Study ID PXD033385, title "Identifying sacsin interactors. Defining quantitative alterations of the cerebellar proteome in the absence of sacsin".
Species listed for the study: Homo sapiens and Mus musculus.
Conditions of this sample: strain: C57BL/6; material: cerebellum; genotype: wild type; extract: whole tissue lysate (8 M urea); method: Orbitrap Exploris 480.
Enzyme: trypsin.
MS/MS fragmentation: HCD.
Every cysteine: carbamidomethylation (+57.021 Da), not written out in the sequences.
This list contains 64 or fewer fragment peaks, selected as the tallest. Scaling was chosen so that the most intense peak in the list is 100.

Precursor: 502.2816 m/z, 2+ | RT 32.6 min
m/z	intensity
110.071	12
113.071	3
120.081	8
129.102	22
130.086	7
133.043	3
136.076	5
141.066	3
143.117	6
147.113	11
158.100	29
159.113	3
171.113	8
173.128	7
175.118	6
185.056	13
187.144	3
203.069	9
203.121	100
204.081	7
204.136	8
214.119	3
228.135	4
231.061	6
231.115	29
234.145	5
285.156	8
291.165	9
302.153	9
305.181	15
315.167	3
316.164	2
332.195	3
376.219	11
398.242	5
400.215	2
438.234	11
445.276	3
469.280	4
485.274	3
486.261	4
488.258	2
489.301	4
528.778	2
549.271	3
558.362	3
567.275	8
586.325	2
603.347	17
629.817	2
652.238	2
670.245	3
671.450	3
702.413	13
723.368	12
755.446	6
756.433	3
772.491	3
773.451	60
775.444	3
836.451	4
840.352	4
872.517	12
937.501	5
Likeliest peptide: MVAVNLATGK (99%)
Mods: none; Molecular formula: C43H78N12O13S; Intensity explained: 61%; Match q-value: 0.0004; Precursor neutral mass: 1002.549 Da; Order not shown by the fragments: none
Fragment assignments: 129.102 (y1-H2O), 130.086 (y1-NH3), 143.117 (internal VA-CO), 147.113 (y1), 171.113 (internal VA), 203.121 (a2), 204.136 (y2), 214.119 (internal VN), 228.135 (internal NL), 231.115 (b2), 285.156 (internal AVN), 302.153 (b3), 305.181 (y3), 376.219 (y4), 398.242 (internal AVNL), 489.301 (y5), 586.325 (y6-NH3), 603.347 (y6), 702.413 (y7), 755.446 (y8-H2O), 773.451 (y8), 872.517 (y9)